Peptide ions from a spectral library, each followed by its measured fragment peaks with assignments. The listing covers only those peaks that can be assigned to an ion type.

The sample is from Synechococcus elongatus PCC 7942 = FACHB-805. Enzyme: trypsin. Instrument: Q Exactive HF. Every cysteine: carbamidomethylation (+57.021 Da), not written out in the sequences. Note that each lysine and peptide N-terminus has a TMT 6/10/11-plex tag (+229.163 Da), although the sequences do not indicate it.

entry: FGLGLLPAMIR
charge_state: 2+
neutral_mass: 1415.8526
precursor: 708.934
mz: [112.09, 120.08, 157.11, 158.09, 175.12, 228.13, 230.17, 271.18, 288.20, 300.14, 349.24, 377.24, 402.22, 413.22, 434.26, 519.35, 547.34, 570.31, 587.33, 604.37, 689.46, 700.42, 717.45, 802.54, 830.53, 870.52, 983.61, 998.62, 1040.63, 1129.66]
intensity: [9, 30, 3, 11, 77, 3, 100, 8, 4, 12, 11, 10, 6, 5, 12, 7, 8, 10, 12, 19, 9, 5, 31, 4, 26, 10, 4, 8, 17, 4]
ion: ["imm. R-NH3", "imm. F", "y1-H2O", "y1-NH3", "y1", "int GLG", "intact tag", "y2-NH3", "y2", "int PAM", "a1", "b1", "y3-NH3", "int LPAM", "b2", "a3", "b3", "y5-NH3", "y5", "b4", "a5", "y6", "b5", "a6", "b6", "y8", "y9", "b8", "y10", "b9"]
How sure: near certain, 99%

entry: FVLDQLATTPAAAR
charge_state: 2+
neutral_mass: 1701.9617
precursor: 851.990
mz: [112.09, 120.08, 141.10, 157.11, 158.09, 169.10, 171.11, 175.12, 185.17, 199.11, 213.16, 229.13, 230.17, 240.13, 244.09, 300.17, 311.17, 349.24, 357.18, 377.24, 448.31, 468.26, 476.31, 485.28, 561.40, 586.33, 589.39, 687.38, 704.42, 758.42, 832.47, 871.50, 945.56, 982.53, 999.56, 1016.60, 1114.59, 1227.67, 1326.74]
intensity: [7, 14, 5, 2, 11, 8, 2, 64, 4, 6, 4, 3, 100, 8, 5, 3, 4, 22, 3, 51, 11, 6, 37, 8, 3, 2, 22, 2, 19, 6, 11, 4, 6, 4, 14, 4, 6, 6, 5]
ion: ["imm. R-NH3", "imm. F", "int PA-CO", "y1-H2O", "y1-NH3", "int PA", "int TP-CO", "y1", "int VL-CO", "int TP", "int VL", "y2-NH3", "intact tag", "int PAA", "int DQ", "y3-NH3", "int PAAA", "a1", "int LDQ", "b1", "a2", "y5-NH3", "b2", "y5", "a3", "y6", "b3", "y7", "b4", "y8", "b5", "y9", "b6", "y10-NH3", "y10", "b7", "y11", "y12", "y13"]
How sure: near certain, 99%